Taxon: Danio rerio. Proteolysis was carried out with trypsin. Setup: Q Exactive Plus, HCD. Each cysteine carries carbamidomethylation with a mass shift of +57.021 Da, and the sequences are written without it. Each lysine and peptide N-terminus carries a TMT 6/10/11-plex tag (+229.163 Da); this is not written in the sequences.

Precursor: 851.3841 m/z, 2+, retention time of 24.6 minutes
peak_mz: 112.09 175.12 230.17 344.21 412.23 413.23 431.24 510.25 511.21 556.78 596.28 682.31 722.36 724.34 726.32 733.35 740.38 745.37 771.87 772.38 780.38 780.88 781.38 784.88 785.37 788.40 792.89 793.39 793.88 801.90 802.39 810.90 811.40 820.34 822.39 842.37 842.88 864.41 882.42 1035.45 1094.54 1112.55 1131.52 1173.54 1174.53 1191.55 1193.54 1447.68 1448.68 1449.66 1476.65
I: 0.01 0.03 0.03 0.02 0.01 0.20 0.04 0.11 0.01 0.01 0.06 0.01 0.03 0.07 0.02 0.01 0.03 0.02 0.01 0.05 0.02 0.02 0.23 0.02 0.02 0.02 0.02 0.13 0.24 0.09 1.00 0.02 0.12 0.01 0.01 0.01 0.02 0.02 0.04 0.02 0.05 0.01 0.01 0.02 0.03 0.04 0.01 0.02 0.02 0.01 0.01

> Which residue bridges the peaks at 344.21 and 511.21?
The gap is 167.00, which matches serine (S) with phosphorylation, residue mass 167.00.

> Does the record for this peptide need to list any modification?
Yes, modified as follows: phosphorylation on S3.

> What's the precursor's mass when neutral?
Neutral mass: 1700.754 Da; formula: (m/z − 1.00728) × 2.

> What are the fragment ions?
175.12 = y(1) +R; 510.25 = y(4) +MFG; 726.32 = y(6) +TD; 882.42 = y(7) +R; 1191.55 = y(10) +PPD; 596.28 = y(10) 2+; 344.21 = b(2) +GG; 511.21 = b(3) +S(ph); 820.34 = b(6) +PPD; 864.41 = y(7)-H2O; 1173.54 = y(10)-H2O; 413.23 = b(3)-H3PO4; 722.36 = b(6)-H3PO4; 1094.54 = b(9)-H3PO4; 802.39 = prec-H3PO4 2+; 842.37 = prec-H2O 2+; 842.88 = prec-NH3 2+; 682.31 = int(PPDRTD); 112.09 = Imm-R-NH3; 230.17 = whole tag

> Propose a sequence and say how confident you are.
GGS(ph)PPDRTDMFGR 0.99

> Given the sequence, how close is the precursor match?
Theoretical m/z 851.3845; mass error -0.5 ppm.

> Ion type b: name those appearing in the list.
b2, b3 and b6.